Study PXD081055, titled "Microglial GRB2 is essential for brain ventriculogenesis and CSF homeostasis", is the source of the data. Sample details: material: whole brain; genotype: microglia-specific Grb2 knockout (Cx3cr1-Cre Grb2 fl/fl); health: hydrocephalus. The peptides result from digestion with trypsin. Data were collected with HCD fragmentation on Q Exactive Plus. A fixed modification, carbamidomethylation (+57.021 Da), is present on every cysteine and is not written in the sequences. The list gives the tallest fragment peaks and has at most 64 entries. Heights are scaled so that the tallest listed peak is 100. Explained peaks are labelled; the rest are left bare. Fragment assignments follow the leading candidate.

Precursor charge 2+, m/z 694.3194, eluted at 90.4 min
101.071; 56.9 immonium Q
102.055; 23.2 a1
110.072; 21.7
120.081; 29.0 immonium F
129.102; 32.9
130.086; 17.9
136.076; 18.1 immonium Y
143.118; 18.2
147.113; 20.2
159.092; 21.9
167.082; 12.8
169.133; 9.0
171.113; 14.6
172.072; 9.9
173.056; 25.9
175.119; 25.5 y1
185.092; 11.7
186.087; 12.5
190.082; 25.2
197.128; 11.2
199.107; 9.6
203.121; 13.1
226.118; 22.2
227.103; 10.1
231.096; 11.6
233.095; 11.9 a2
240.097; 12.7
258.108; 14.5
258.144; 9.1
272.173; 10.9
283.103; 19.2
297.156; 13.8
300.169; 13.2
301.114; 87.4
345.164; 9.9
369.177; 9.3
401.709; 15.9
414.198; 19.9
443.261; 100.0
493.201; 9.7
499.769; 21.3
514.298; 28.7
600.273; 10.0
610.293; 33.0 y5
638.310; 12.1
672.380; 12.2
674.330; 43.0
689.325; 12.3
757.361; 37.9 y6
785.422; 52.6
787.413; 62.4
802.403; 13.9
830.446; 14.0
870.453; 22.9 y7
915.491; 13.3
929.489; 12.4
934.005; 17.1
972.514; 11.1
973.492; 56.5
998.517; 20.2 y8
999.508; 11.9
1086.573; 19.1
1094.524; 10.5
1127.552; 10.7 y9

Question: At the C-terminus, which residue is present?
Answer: It is arginine (R).

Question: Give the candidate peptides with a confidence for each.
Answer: EMEQLFSQYGR
How sure: 0.99
Close rivals: none
Further peaks fit a co-eluting peptide: DGQLWLCAPQAK, charge 2, m/z 693.84; its peaks: 147.113 is y1, 173.056 is b2, 301.114 is b3, 414.198 is b4, 443.261 is y4, 514.298 is y5, 674.330 is y6, 787.413 is y7, 973.492 is y8, 1086.573 is y9